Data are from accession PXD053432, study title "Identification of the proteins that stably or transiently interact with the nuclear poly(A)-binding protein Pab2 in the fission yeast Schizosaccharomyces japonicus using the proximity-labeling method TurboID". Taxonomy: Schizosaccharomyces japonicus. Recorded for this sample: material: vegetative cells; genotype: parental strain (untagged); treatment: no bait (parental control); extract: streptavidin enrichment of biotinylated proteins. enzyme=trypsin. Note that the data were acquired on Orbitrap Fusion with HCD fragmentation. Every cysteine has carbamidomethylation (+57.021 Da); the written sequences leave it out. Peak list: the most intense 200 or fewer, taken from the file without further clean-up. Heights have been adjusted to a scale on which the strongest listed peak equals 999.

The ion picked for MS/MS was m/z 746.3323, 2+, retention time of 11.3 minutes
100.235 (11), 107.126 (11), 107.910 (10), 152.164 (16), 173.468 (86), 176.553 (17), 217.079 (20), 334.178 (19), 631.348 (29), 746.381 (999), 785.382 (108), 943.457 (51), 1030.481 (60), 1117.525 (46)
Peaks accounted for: 785.382 y8; 943.457 y10; 1030.481 y11; 1117.525 y12
Possible peptides:
  SSEASSGTPSDGNAPK (prob. 0.90)
Mods: none | Monoisotopic mass: 1490.6485 Da | Error: +1.0 ppm | Intensity explained: 18% | Residues the ladder does not order: S1-A4, G7-T8, P9-K16